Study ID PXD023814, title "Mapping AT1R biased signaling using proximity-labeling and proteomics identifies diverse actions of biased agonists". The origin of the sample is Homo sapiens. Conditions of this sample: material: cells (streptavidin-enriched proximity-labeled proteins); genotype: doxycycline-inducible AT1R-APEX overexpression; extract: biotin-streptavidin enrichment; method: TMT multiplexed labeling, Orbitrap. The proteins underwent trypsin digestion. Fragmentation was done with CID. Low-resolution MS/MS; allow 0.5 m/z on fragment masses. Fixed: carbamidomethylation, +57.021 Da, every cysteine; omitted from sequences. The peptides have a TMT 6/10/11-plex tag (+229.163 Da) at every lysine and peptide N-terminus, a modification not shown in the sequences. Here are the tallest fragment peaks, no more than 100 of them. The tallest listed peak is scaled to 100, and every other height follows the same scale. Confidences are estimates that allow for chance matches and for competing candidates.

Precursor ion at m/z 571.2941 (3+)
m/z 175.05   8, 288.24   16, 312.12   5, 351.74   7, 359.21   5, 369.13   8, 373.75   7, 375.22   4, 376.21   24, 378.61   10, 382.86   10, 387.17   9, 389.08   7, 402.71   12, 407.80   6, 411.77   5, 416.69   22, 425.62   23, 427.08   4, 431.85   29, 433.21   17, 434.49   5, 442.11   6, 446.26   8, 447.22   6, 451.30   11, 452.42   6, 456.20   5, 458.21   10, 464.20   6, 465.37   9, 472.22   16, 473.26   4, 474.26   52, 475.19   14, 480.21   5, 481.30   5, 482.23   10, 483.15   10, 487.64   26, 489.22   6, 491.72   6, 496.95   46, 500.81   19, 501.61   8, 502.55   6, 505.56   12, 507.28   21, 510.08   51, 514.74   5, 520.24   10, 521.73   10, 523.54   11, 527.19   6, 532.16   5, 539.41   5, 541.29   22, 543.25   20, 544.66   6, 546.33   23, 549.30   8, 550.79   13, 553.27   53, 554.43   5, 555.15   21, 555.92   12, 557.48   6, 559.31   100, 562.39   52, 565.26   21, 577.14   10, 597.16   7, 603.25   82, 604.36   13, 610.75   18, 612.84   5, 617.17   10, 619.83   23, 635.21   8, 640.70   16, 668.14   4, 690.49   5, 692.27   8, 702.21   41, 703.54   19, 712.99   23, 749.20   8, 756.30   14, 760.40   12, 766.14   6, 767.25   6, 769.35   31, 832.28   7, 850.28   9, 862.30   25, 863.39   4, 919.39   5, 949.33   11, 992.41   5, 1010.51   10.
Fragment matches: 175.05 (y1 +R), 288.24 (y2 +L), 474.26 (y3 +W), 603.25 (y4 +E), 702.21 (y5 +V), 862.30 (y6 +C), 431.85 (y6^2), 482.23 (y7^2 +T), 464.20 (b2 +AY), 577.14 (b3 +L), 692.27 (b4 +D), 749.20 (b5 +G), 850.28 (b6 +T), 425.62 (b6^2), 1010.51 (b7 +C), 505.56 (b7^2), 555.15 (b8^2 +V), 619.83 (b9^2 +E), 712.99 (b10^2 +W), 769.35 (b11^2 +L), 456.20 (y3-18), 446.26 (b2-18), 992.41 (b7-18), 496.95 (b7-18^2), 546.33 (b8-18^2), 760.40 (b11-18^2), 549.30 (a3), 559.31 (b3-18 or y9-18^2), 475.19 (y3 13C), 604.36 (y4 13C), 863.39 (y6 13C)
Plausible peptides:
1) AYLDGTCVEWLR (almost certain, 99%)
Mods: only the fixed ones
Theoretical neutral mass: 1710.8602 Da
Share of listed intensity explained: 46%
From protein: HLA class I histocompatibility antigen, A alpha chain (HLA-A, P04439)
Precursor neutral mass: 1710.860 Da
Order not shown by the fragments: A1-Y2